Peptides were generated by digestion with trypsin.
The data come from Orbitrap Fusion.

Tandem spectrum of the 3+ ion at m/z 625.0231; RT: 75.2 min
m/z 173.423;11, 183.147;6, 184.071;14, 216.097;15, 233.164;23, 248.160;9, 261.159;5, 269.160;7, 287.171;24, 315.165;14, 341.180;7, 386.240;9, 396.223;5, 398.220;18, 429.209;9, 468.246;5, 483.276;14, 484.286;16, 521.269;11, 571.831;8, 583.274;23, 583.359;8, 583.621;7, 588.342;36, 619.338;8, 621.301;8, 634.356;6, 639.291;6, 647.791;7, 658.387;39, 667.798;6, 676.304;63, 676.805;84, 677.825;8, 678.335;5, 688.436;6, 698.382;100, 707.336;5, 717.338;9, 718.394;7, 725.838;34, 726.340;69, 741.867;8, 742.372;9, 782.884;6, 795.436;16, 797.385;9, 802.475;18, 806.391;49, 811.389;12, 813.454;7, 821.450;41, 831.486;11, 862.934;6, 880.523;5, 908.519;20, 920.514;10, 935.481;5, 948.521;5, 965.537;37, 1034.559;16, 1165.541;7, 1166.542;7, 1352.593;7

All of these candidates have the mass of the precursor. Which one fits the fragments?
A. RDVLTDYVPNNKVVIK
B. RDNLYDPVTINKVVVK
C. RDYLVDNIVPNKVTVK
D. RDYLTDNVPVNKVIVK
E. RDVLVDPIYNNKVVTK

RDVLVDPIYNNKVVTK, choice E. Matched b and y ions stand at 1 for A, 0 for B, 1 for C, 0 for D and 13 for E.

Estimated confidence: 0.99
Ion assignments:
mz,ion
248.160,y2+
688.436,y6+
802.475,y7+
965.537,y8+
483.276,y8++
588.342,y10++
484.286,b4+
583.359,b5+
698.382,b6+
795.436,b7+
398.220,b7++
908.519,b8+
813.454,b14++
948.521,y8-NH3+
341.180,b6-NH3++
880.523,a8+
619.338,parent-NH3+++
Probably co-isolated: NTNVYPLSSVR/2 at m/z 625.33, with b2+ 216.097, b4+ 429.209, y6+ 658.387, y7+ 821.450, y8+ 920.514, y9+ 1034.559